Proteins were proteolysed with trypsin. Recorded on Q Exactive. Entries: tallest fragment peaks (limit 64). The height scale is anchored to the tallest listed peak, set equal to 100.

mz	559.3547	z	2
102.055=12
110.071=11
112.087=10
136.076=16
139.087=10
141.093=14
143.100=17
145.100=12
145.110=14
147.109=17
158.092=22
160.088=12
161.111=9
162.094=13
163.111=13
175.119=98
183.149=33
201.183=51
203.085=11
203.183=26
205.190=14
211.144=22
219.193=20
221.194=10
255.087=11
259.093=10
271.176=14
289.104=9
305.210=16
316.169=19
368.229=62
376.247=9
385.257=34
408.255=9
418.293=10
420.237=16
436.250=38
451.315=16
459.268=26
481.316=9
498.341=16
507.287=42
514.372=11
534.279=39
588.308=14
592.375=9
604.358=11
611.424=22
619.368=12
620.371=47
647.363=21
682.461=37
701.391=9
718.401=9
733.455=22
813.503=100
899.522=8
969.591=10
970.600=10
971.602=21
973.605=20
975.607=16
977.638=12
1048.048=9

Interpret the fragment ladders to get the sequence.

Precursor: m/z 559.3547; charge: 2+; neutral mass: 1116.695 Da.

For the y series, read from the C-terminus and start from water plus a proton (19.018):
y1 175.119: +156.101 = R
y3 385.257: +210.138 = possibly L/I + P
y4 498.341: +113.084 = L/I
y5 611.424: +113.083 = L/I
y6 682.461: +71.037 = A
Subtracting the last y ion from MH+: 435.24 = M with the terminal +304.21

b fragments, read from the N-terminus, starting with one proton (1.007):
b1 436.250: +435.243 = M with the terminal +304.21
b2 507.287: +71.037 = A
b3 620.371: +113.084 = L/I
b4 733.455: +113.084 = L/I
Taking water and the last b ion from MH+ leaves 366.24 = a gap that this step does not resolve

Partial sequence: [iTRAQ8plex]-MALL[210.138 Da]R. Each L may be isoleucine.

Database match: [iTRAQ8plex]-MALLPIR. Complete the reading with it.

210.138 Da is PI, whose residues add up to 210.137.
The whole peptide comes to 1116.700 Da, against 1116.695 measured.

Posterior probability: 0.98
Interpreted peaks:
* 112.087 = Imm-R-NH3
* 158.092 = y1-NH3
* 175.119 = y1
* 271.176 = y2-NH3
* 305.210 = intact tag
* 368.229 = y3-NH3
* 385.257 = y3
* 408.255 = a1
* 436.250 = b1
* 481.316 = y4-NH3
* 498.341 = y4
* 507.287 = b2
* 592.375 = a3
* 611.424 = y5
* 620.371 = b3
* 682.461 = y6
* 733.455 = b4